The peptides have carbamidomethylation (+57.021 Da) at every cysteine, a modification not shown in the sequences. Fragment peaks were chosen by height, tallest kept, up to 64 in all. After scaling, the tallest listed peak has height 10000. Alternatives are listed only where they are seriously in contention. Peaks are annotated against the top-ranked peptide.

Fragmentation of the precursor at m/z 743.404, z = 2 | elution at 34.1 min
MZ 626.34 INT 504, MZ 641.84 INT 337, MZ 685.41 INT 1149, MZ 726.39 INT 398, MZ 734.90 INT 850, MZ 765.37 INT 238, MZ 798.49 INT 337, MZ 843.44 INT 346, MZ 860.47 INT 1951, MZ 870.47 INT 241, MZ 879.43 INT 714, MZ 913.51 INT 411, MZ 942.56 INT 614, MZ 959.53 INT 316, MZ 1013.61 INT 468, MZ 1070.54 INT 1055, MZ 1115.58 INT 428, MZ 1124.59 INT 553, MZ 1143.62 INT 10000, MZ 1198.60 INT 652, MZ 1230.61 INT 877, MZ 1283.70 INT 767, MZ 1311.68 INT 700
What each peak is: 1143.62: y10, 860.47: y7, 1070.54: b9, 734.90: precursor-NH3²⁺, 1311.68: b11, 1198.60: b10, 626.34: b5, 843.44: y7-NH3, 641.84: y11-NH3²⁺, 959.53: y8, 870.47: b7
Top hit: WRPSVPFAEQLR 0.99
Calculated mass: 1484.7888 Da
Share of listed intensity explained: 71%
Bonds covered: 7 of 11
Observed mass: 1484.793 Da

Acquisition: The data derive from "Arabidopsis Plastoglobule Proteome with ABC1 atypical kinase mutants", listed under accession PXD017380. The sample comes from Arabidopsis thaliana. Experimental condition: strain: Col-0; time: 2.5 weeks growth; medium: soil, 16 hour photoperiod. Cleaved with trypsin. Acquired on Q Exactive.